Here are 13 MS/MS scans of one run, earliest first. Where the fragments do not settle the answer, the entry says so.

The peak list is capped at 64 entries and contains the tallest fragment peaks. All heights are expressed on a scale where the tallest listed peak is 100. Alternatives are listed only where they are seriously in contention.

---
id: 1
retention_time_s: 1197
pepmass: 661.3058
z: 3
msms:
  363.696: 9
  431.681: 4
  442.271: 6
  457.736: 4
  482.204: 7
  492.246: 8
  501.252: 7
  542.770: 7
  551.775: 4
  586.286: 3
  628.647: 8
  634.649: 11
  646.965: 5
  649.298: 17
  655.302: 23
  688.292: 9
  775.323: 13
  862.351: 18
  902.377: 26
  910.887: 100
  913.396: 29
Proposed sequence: (tmtpro)-HNSTTSSTSSGGY(ph)RR
How sure: more likely than not
Annotated peaks: parent-H2O(3+) 655.302 | y7 862.351 | y6 775.323 | y5 688.292 | b4-H2O(2+) 363.696 | parent-H3PO4(3+) 628.647 | b7-H2O(2+) 501.252 | y8(2+) 482.204 | b1 442.271 | b6-H2O(2+) 457.736 | y7(2+) 431.681 | b8-H2O(2+) 551.775

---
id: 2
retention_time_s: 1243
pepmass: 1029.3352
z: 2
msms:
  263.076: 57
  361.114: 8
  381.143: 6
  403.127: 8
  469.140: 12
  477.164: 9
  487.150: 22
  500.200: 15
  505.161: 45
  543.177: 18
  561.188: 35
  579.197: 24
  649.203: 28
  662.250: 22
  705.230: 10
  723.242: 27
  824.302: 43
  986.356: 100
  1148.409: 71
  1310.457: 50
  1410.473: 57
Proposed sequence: unassigned

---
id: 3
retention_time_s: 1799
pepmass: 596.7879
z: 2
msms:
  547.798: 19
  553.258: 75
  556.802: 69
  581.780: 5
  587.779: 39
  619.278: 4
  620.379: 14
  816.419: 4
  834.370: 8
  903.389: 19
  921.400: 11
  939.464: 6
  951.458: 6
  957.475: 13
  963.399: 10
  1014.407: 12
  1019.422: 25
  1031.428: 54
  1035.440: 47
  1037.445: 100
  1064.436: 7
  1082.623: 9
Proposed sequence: (tmtpro)-AY(ph)SQSPR
How sure: highly likely
Annotated peaks: parent-H2O(2+) 587.779 | b5-H2O 903.389 | parent-H3PO4(2+) 547.798 | b5 921.400 | b4 834.370 | b2 619.278

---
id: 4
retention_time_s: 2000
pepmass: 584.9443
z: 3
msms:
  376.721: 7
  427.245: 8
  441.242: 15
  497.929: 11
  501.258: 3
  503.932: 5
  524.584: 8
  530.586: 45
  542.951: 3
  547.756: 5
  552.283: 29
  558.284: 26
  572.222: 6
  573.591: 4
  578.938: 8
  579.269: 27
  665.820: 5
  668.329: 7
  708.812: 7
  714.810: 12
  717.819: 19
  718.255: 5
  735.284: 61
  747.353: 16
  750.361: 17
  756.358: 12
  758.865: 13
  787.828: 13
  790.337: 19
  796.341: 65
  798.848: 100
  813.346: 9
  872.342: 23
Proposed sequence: (tmtpro)-GAYREHPYGRY(ph)
How sure: about even
Other possibilities: (tmtpro)-GAYREHPY(ph)GRY [less likely]
Same sequence; the site is what is uncertain.
Annotated peaks (first sequence): y5 735.284 | parent-H3PO4(3+) 552.283 | parent-NH3(3+) 579.269 | y6 872.342 | b5(2+) 441.242 | parent-H2O(3+) 578.938 | b4(2+) 376.721 | y5-NH3 718.255 | b6-NH3(2+) 501.258

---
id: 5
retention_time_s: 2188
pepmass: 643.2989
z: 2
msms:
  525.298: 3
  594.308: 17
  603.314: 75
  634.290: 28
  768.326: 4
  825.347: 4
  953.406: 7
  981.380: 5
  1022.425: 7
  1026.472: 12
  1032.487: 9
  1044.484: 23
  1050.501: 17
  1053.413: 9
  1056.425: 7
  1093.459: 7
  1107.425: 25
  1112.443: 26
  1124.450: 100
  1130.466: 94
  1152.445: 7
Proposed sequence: (tmtpro)-GYY(ph)GQSAR
How sure: highly likely
Other possibilities: (tmtpro)-GY(ph)YGQSAR [less likely]
Same sequence; the site is what is uncertain.
Annotated peaks (first sequence): parent-H2O(2+) 634.290 | parent-H3PO4(2+) 594.308 | b7-H2O 1093.459 | b5 953.406 | b6-H2O 1022.425 | b3 768.326 | b4 825.347 | b2 525.298

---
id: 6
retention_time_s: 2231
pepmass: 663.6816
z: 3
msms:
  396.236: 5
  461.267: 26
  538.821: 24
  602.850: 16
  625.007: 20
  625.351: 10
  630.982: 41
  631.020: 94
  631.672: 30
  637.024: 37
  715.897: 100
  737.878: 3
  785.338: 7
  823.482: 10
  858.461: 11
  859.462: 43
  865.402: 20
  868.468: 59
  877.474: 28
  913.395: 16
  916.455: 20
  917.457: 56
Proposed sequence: (tmtpro)-SS(ph)PEQPRPSTSK(tmtpro)
How sure: highly likely
Annotated peaks: y10(2+) 715.897 | parent-H3PO4(3+) 631.020 | b2-H3PO4 461.267 | y7(2+) 538.821 | b5 913.395 | y8(2+) 602.850 | y5 823.482 | b4 785.338

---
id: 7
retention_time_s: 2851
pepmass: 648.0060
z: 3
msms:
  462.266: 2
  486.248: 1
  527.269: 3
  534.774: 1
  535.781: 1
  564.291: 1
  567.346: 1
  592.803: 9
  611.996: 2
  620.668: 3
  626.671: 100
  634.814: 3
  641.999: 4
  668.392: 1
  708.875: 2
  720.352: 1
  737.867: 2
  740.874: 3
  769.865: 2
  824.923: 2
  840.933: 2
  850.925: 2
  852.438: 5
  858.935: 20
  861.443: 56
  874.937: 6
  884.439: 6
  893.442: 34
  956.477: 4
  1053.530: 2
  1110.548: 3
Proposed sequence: (tmtpro)-VYTM(ox)GPPREELSSR
How sure: highly likely
Annotated peaks: parent-CH4SO(3+) 626.671 | b13(2+) 884.439 | parent-H2O(3+) 641.999 | y8-NH3 956.477 | b10(2+) 740.874 | y10-NH3 1110.548 | y9-NH3(2+) 527.269 | y4 462.266 | y9-NH3 1053.530 | b12(2+) 840.933 | y13-CH4SO(2+) 737.867 | y13(2+) 769.865 | y9(2+) 535.781 | b2 567.346 | b3 668.392 | y6 720.352 | y10(2+) 564.291

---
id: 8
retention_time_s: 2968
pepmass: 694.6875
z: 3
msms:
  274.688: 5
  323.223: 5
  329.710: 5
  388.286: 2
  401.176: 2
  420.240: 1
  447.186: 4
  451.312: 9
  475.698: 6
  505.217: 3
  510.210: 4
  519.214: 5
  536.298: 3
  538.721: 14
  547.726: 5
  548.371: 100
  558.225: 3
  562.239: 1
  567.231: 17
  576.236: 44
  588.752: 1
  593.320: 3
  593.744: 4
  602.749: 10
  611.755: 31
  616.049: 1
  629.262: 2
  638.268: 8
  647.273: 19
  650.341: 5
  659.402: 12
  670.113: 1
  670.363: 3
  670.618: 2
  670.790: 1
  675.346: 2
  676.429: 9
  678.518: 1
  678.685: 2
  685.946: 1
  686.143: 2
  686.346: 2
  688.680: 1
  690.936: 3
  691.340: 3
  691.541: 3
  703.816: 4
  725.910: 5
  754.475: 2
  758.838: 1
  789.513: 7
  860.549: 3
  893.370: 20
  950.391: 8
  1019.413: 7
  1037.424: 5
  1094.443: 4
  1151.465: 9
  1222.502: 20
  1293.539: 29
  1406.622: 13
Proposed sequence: (tmtpro)-GSSGGY(ph)GSGGAALQPK(tmtpro)
How sure: almost certain
Annotated peaks: y2 548.371 | b12 1293.539 | b11 1222.502 | b6 893.370 | b13 1406.622 | y3-NH3 659.402 | y3 676.429 | b10 1151.465 | b7 950.391 | y4 789.513 | b8-H2O 1019.413 | b5 650.341 | y2(2+) 274.688 | b8 1037.424 | b9 1094.443 | y5 860.549 | b3 536.298 | b4 593.320 | parent-H2O(3+) 688.680

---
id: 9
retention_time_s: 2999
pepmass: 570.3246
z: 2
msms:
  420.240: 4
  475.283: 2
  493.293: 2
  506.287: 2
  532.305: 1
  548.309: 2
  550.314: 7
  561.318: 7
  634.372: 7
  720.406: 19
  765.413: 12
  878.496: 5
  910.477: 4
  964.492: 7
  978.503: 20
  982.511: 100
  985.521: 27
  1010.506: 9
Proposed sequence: (tmtpro)-DTLMISR
How sure: more likely than not
Annotated peaks: y6 720.406 | b4 765.413 | b3 634.372 | parent-H2O(2+) 561.318 | b5 878.496 | b1 420.240 | a2 493.293

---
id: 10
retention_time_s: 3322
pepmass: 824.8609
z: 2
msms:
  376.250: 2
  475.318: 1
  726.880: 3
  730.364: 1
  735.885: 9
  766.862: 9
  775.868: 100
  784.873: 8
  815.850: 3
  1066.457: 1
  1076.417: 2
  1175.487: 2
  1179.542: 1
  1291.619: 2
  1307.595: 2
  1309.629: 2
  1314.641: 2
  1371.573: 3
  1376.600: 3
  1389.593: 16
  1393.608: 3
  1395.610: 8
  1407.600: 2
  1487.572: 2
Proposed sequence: (tmtpro)-AVC(cam)STY(ph)LQS(ph)R
How sure: highly likely
Annotated peaks: parent-H3PO4(2+) 775.868 | parent-H2O(2+) 815.850 | y9-H3PO4 1175.487 | b1 376.250 | b8 1307.595 | y8-H3PO4 1076.417 | b2 475.318 | b6 1066.457 | b7 1179.542

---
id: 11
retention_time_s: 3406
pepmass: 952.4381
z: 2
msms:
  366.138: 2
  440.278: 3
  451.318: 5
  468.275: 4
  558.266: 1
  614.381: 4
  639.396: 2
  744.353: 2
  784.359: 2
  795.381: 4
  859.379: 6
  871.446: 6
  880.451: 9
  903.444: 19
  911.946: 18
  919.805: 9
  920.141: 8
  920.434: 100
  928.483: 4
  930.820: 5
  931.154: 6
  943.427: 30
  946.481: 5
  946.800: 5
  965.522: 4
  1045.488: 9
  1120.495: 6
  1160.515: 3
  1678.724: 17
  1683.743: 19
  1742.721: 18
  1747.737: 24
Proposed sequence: (tmtpro)-YM(ox)EDSTY(ph)YK(tmtpro)
How sure: highly likely
Annotated peaks: parent-CH4SO(2+) 920.434 | parent-H2O(2+) 943.427 | parent-H3PO4(2+) 903.444 | y5 1045.488 | b4 859.379 | y1 451.318 | y2 614.381 | b1 468.275 | b4-CH4SO 795.381 | y6 1160.515 | a1 440.278 | b3 744.353

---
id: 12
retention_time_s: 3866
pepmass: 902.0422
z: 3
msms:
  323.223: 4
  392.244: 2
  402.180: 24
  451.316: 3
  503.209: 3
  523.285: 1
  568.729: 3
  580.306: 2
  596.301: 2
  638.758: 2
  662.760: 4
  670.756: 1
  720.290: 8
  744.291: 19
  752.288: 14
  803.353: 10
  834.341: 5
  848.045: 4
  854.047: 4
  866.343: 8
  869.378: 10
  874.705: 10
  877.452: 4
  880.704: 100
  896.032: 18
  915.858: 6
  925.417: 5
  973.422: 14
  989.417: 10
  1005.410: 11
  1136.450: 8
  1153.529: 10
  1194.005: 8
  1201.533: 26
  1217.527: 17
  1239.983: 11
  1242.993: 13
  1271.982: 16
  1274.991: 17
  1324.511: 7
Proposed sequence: (tmtpro)-SMGYDDLDYGM(ox)MSDY(ph)GTARR
How sure: about even
Other possibilities: (tmtpro)-SM(ox)GYDDLDYGMMSDY(ph)GTARR [less likely]
Same sequence; the site is what is uncertain.
Annotated peaks (first sequence): parent-CH4SO(3+) 880.704 | b8 1201.533 | y6(2+) 402.180 | parent-H2O(3+) 896.032 | y12(2+) 752.288 | b6 973.422 | y8 1005.410 | parent-H3PO4(3+) 869.378 | y6 803.353 | y12-CH4SO(2+) 720.290 | y9 1136.450 | y14(2+) 866.343 | y14-CH4SO(2+) 834.341 | y9(2+) 568.729 | y8(2+) 503.209 | b3 580.306 | y11-CH4SO(2+) 638.758 | b1 392.244 | y11(2+) 670.756 | b2 523.285

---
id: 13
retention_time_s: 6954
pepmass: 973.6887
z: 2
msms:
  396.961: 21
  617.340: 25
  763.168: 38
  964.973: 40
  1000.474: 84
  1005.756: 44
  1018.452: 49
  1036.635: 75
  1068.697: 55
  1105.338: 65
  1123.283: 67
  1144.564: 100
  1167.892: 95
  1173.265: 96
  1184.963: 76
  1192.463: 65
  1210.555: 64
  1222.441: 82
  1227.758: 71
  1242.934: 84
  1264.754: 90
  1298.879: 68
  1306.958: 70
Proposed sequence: none found

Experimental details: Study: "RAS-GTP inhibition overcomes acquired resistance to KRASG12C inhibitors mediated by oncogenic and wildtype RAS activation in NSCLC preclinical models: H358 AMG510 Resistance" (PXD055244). The specimen is from Homo sapiens. The study examines how non-small cell lung cancer cells acquire resistance to the KRAS G12C inhibitor AMG510 (sotorasib). Parental and AMG510-resistant H358 cells, each untreated or treated with AMG510 in triplicate, were multiplexed with TMT. They were profiled for protein expression, global phosphorylation (IMAC) and tyrosine phosphorylation. Proteins were digested with trypsin. Data acquired on Q Exactive.